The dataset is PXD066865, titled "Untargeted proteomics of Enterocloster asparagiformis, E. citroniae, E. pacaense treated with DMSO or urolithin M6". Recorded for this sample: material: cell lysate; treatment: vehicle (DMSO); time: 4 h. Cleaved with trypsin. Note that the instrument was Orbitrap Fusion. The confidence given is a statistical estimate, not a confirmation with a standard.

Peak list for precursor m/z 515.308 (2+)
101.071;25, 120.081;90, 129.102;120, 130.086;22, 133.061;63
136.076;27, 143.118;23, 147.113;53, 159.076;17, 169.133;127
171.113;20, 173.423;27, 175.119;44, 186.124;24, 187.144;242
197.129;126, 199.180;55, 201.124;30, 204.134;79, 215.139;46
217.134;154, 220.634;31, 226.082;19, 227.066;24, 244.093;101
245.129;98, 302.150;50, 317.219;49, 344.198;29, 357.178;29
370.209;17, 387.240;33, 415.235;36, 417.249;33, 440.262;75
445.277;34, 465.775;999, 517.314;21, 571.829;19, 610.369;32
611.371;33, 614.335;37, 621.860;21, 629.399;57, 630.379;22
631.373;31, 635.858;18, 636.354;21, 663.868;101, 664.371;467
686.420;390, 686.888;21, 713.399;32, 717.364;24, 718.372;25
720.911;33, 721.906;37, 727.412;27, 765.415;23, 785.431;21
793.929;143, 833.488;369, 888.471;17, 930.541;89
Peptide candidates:
  VPFGIAQIGK	confident, 99%
Modifications: none | Elemental formula: C49H80N12O12 | Calculated monoisotopic mass: 1028.6019 Da | Intensity explained: 61% | Bonds covered: 8 of 9 | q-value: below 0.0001 | Measured neutral mass: 1028.601 Da | Residues whose order the peaks leave open: I5-A6
Assignments:
| m/z | ion |
|---|---|
| 101.071 | immonium Q |
| 120.081 | immonium F |
| 129.102 | y1-H2O |
| 130.086 | y1-NH3 |
| 143.118 | GI-CO internal |
| 147.113 | y1 |
| 169.133 | a2 |
| 171.113 | GI internal |
| 186.124 | y2-H2O |
| 197.129 | b2 |
| 204.134 | y2 |
| 217.134 | PF-CO internal |
| 245.129 | PF internal |
| 302.150 | PFG internal |
| 317.219 | y3 |
| 344.198 | b3 |
| 370.209 | GIAQ internal |
| 415.235 | PFGI internal |
| 417.249 | y8++ |
| 445.277 | y4 |
| 465.775 | y9++ |
| 614.335 | PFGIAQ internal |
| 629.399 | y6 |
| 686.420 | y7 |
| 713.399 | b7 |
| 833.488 | y8 |
| 930.541 | y9 |